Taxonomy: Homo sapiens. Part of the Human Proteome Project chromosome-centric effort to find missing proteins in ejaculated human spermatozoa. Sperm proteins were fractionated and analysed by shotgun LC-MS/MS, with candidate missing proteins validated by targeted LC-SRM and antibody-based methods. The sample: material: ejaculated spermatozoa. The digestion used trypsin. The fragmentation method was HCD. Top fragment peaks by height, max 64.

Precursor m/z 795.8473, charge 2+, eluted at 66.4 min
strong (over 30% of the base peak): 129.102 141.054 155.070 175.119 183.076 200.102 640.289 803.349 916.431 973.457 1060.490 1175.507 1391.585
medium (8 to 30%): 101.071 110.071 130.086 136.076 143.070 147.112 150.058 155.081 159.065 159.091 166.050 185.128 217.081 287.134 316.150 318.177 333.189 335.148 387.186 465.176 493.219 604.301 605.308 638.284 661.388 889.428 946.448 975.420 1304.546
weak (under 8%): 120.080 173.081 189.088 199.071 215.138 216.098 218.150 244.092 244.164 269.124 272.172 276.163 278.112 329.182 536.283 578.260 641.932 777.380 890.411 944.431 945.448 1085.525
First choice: AQSEDSGLYFC(cam)GTR (prob. 99%)
Calculated monoisotopic mass: 1589.6780 Da
Measured neutral mass: 1589.680 Da
Assignments:
1391.585	y12+
803.349	y6+
200.102	b2+
1060.490	y9+
183.076	b2-NH3+
640.289	y5+
973.457	y8+
1175.507	y10+
175.119	y1+
916.431	y7+
493.219	y4+
136.076	immonium Y
1304.546	y11+
287.134	b3+
217.081	int(SE)
101.071	immonium Q
333.189	y3+
216.098	int(QS)
120.080	immonium F
199.071	int(SE-H2O)
276.163	y2+
269.124	b3-H2O+
189.088	int(SE-CO)